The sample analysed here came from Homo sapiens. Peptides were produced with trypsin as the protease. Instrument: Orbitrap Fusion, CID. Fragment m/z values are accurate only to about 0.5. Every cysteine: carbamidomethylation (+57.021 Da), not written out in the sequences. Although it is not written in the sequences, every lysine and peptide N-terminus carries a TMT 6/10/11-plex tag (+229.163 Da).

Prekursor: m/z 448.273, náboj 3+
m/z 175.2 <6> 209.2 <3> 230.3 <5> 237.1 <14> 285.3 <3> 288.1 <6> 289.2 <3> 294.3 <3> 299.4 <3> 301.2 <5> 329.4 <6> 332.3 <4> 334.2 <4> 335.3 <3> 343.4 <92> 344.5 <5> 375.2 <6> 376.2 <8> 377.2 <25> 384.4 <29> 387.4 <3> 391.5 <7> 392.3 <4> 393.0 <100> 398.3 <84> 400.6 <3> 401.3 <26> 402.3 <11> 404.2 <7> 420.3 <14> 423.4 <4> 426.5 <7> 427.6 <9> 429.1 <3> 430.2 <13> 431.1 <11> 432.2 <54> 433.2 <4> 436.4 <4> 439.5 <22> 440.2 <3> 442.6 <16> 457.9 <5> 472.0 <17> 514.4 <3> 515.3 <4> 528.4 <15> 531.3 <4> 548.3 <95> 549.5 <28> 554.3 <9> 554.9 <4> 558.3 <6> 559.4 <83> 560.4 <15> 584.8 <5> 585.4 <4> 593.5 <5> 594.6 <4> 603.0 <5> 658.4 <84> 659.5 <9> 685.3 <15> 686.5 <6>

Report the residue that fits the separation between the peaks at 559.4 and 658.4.
The step is 99.0; valine (V) has residue mass 99.1 and matches it.

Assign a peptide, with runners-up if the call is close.
1. VTEVHFLLR 99%

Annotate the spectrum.
175.2 (y1), 288.1 (y2), 301.2 (a1), 343.4 (y5(2+)), 393.0 (y6(2+)), 398.3 (b5(2+)), 401.3 (y3), 430.2 (b2), 442.6 (precursor-18(3+)), 472.0 (b6(2+)), 528.4 (b7(2+)), 548.3 (y4), 549.5 (y4+i), 559.4 (b3), 560.4 (b3+i), 658.4 (b4), 659.5 (b4+i), 685.3 (y5), 686.5 (y5+i)

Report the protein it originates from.
Exostosin-like 3 (EXTL3, O43909), residues 490 to 498.

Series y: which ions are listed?
y1, y2, y3, y4, y5 and y6.

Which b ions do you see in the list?
b2, b3, b4, b5, b6 and b7.

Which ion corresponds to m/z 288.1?
The peak at m/z 288.1 belongs to y2, i.e. the last 2 residues (LR), charge 1+.